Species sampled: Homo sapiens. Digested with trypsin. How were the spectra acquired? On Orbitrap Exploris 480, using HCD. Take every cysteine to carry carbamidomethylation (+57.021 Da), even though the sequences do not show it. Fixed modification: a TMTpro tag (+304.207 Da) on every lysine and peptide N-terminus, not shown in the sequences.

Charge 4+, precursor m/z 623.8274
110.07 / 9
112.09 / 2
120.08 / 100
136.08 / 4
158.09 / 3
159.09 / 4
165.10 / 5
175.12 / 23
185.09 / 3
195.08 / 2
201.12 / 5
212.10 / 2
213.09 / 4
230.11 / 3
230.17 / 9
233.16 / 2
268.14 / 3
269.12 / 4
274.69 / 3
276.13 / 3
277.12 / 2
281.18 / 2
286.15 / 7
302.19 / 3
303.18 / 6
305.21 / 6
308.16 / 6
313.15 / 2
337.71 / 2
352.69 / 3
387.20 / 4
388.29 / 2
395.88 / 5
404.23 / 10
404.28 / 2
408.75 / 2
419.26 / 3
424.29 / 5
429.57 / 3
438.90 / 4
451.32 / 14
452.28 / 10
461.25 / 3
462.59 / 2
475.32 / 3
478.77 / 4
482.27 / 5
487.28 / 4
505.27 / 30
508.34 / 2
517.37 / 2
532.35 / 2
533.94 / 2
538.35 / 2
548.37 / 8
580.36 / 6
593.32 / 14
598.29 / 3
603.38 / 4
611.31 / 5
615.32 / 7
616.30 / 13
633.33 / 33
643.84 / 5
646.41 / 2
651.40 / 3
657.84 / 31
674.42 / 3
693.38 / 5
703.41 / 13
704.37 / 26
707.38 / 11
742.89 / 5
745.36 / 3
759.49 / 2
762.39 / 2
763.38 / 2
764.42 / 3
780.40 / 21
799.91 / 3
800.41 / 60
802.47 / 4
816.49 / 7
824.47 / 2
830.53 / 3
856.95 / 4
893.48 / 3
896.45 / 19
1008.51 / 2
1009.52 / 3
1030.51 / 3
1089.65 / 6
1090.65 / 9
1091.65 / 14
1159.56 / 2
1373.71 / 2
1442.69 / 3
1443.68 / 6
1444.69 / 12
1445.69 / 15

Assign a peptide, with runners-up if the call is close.
FHDLRPDEVADLFQTTQR, probability 99%

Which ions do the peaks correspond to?
120.08 (immonium F), 800.41 (b11^2), 633.33 (y5), 657.84 (b8^2), 505.27 (y4), 704.37 (b3), 175.12 (y1), 780.40 (y6), 593.32 (b7^2), 616.30 (y5-NH3), 707.38 (b9^2), 452.28 (b1), 404.23 (y3), 110.07 (immonium H), 615.32 (y5-H2O), 286.15 (y2-NH3), 303.18 (y2), 305.21 (whole tag), 308.16 (y5-H2O^2), 742.89 (b10^2), 482.27 (internal DLRP), 395.88 (b7^3), 424.29 (a1), 438.90 (b8^3), 213.09 (internal PD), 856.95 (b12^2), 487.28 (b5^2), 478.77 (b5-NH3^2), 387.20 (y3-NH3), 230.11 (internal QT), 158.09 (y1-NH3), 352.69 (b3^2), 185.09 (internal PD-CO), 276.13 (internal FQ), 893.48 (y7), 1009.52 (y8 13C), 533.94 (b11^3), 763.38 (y6-NH3), 1008.51 (y8), 212.10 (internal QT-H2O), 762.39 (y6-H2O), 112.09 (immonium R-NH3)

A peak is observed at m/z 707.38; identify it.
The peak at m/z 707.38 comes from b9^2, that is, the first 9 residues (FHDLRPDEV), charge 2+.